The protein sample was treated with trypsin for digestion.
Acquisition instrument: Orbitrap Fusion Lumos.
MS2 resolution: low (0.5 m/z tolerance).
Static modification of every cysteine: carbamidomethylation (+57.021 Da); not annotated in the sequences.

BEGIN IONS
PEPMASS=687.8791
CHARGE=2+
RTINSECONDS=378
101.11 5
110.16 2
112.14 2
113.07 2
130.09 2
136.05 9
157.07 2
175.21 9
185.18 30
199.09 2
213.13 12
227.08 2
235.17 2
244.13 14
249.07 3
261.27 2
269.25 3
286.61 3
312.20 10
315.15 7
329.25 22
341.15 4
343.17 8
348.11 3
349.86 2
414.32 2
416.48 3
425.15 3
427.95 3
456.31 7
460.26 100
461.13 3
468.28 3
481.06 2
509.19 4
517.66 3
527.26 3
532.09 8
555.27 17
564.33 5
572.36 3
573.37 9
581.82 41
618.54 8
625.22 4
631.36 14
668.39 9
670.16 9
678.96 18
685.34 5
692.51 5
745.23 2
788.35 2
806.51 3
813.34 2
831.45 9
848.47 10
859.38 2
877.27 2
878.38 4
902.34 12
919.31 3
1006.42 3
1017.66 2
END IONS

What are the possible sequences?
LVQDAYLSRPGR (99%)

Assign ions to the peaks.
y8++ = 460.26, y10++ = 581.82, a2 = 185.18, y3 = 329.25, prec-H2O++ = 678.96, y5-NH3 = 555.27, y11++ = 631.36, b2 = 213.13, y3-NH3 = 312.20, y7 = 848.47, y6-NH3 = 668.39, y1 = 175.21, imm. Y = 136.05, y7-NH3 = 831.45, y6++ = 343.17, b4 = 456.31, y6 = 685.34, b3 = 341.15, b5 = 527.26, y4-NH3 = 468.28, y5 = 572.36

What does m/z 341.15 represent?
For m/z 341.15, the assignment is b3: the first 3 residues (LVQ), charge 1+.